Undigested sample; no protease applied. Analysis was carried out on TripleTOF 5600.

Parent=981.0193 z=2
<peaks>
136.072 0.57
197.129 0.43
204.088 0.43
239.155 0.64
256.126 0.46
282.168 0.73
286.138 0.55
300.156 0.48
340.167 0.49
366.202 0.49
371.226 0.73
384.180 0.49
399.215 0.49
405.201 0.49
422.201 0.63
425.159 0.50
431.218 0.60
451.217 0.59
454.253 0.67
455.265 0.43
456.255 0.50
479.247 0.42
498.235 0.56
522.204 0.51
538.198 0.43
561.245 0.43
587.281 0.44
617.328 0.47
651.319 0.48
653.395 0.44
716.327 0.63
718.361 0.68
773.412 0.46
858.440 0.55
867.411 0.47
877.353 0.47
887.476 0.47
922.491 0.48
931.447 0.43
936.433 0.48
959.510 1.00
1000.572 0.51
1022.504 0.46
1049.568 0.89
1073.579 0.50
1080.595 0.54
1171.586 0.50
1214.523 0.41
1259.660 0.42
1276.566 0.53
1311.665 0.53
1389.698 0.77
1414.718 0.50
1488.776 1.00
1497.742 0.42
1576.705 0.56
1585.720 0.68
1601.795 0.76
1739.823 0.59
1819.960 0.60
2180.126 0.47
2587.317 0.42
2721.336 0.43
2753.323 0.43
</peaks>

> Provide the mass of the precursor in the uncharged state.
M = (m/z − 1.00728) × 2 = 1960.024 Da.

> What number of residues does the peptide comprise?
17 residues.

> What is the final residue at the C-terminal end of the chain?
Asparagine, written N.

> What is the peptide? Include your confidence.
- VGEIMWGYKDPLVNLIN, probability 0.98

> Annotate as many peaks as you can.
1488.78 -> b13 | 1389.70 -> b12 | 371.23 -> a4 | 1585.72 -> b14-NH3 | 716.33 -> b6 | 136.07 -> imm Y | 286.14 -> b3 | 858.44 -> b15++ | 1276.57 -> b11 | 1171.59 -> y10-NH3 | 456.26 -> y4-NH3 | 1414.72 -> y12-NH3 | 399.22 -> b4 | 936.43 -> b8 | 922.49 -> y16-H2O++ | 300.16 -> internal GEI | 773.41 -> y13-NH3++ | 931.45 -> y16++ | 455.27 -> y4-H2O

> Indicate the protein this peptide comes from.
Scavenger receptor class B member 1 (SCARB1, Q8WTV0), residues 176 to 192.

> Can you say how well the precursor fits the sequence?
+5.7 ppm, based on a calculated m/z of 981.0137.

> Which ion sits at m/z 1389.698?
m/z 1389.698 is due to b12, that is, the first 12 residues (VGEIMWGYKDPL), charge 1+.

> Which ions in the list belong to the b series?
b3, b4, b6, b8, b11, b12, b13 and b15.